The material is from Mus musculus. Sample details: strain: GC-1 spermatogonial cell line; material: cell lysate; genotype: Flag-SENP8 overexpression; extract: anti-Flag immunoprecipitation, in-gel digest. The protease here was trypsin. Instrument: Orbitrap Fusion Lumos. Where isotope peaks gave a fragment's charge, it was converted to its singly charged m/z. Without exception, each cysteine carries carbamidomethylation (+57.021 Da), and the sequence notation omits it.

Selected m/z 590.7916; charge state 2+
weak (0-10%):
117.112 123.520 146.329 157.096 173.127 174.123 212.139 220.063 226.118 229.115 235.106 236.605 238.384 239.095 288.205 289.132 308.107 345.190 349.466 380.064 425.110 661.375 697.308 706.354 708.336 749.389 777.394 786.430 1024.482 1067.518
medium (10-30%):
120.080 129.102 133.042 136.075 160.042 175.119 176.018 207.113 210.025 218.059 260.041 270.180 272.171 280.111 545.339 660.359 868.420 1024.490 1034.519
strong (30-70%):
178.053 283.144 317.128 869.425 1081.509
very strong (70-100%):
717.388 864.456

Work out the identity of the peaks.
y1 +R: 175.119
y2 +L: 288.205
y5 +GTV: 545.339
y7 +GN[Deamidated]: 717.388
y8 +F: 864.456
y9 +C: 1024.490
y10 +G: 1081.509
b2 +VG: 157.096
b3 +C: 317.128
a2: 129.102
a3: 289.132
GC internal: 218.059
CF-CO internal: 280.111
CF internal: 308.107
imm. F: 120.080
imm. C(cam): 133.042

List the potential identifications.
VGCFGN[Deamidated]GTVLR, 99%